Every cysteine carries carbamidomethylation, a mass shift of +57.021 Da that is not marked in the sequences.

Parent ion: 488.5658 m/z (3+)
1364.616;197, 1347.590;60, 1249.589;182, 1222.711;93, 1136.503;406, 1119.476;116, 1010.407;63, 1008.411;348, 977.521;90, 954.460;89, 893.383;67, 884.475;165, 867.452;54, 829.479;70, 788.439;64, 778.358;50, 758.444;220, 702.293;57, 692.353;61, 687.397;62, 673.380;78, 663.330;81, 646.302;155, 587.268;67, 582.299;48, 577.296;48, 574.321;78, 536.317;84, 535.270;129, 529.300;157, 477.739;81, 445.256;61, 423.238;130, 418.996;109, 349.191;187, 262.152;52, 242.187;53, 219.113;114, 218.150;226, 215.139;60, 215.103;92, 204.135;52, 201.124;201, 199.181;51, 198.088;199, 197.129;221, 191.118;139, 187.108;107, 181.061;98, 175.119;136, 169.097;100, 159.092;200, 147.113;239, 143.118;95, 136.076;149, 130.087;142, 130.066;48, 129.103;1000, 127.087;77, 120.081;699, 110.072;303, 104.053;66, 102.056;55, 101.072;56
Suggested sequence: VDLKDDDQWMAK (99%)
Modifications: none
Precursor mass error: -0.4 ppm
Explained intensity: 48%
Cleavages seen: 11 of 11
Precursor neutral mass: 1462.676 Da
Interpreted peaks: 147.113 y1+; 218.150 y2+; 349.191 y3+; 535.270 y4+; 663.330 y5+; 778.358 y6+; 893.383 y7+; 1008.411 y8+; 1136.503 y9+; 1249.589 y10+; 1364.616 y11+; 215.103 b2+; 129.103 y1-H2O+; 130.087 y1-NH3+; 201.124 y2-NH3+; 646.302 y5-NH3+; 1119.476 y9-NH3+; 1347.590 y11-NH3+; 187.108 a2+; 101.072 immonium Q; 104.053 immonium M; 159.092 immonium W

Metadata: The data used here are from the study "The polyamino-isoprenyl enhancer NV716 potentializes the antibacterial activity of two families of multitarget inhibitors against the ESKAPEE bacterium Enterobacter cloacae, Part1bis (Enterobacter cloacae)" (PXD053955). The sample originates from Enterobacter cloacae. The sample: strain: ATCC 23355; material: cell lysate; extract: streptavidin enrichment of click-labelled proteins. Proteolysis was carried out with trypsin. The measurements were made on Q Exactive Plus. The peak lists were processed by MaxQuant, which moves fragments of known charge to their 1+ m/z.